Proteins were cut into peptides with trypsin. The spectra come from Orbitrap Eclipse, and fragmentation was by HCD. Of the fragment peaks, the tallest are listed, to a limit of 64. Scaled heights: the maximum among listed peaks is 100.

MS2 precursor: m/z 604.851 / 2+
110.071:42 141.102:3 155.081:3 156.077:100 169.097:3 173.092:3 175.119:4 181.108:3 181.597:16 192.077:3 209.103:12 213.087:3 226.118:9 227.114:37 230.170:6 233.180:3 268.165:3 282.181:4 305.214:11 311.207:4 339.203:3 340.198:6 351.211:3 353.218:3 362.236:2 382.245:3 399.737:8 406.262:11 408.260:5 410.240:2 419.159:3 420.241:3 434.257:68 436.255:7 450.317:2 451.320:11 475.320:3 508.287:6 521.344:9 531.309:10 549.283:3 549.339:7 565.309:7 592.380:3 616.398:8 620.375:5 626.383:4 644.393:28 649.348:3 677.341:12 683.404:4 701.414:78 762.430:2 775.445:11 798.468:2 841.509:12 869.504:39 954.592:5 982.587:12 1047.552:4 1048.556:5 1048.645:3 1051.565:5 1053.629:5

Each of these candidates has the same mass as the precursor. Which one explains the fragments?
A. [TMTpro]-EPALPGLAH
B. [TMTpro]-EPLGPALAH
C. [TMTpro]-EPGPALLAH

The answer is [TMTpro]-EPLGPALAH, option B. The counts of b and y ions that match are 9 for A, 14 for B and 9 for C.

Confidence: near certain
What each peak is: 110.071 is immonium H; 141.102 is internal-PA-28; 155.081 is internal-GP; 156.077 is y1; 169.097 is internal-PA; 209.103 is y2-18; 226.118 is internal-GPA; 227.114 is y2; 268.165 is internal-PLG; 282.181 is internal-PAL; 305.214 is cleaved tag; 339.203 is internal-LGPA; 340.198 is y3; 353.218 is internal-PALA; 406.262 is a1; 434.257 is b1; 436.255 is internal-PLGPA; 508.287 is y5; 531.309 is b2; 549.339 is internal-PLGPAL; 565.309 is y6; 616.398 is a3; 626.383 is b3-18; 644.393 is b3; 683.404 is b4-18; 701.414 is b4; 775.445 is y8; 798.468 is b5; 841.509 is a6; 869.504 is b6; 954.592 is a7; 982.587 is b7; 1053.629 is b8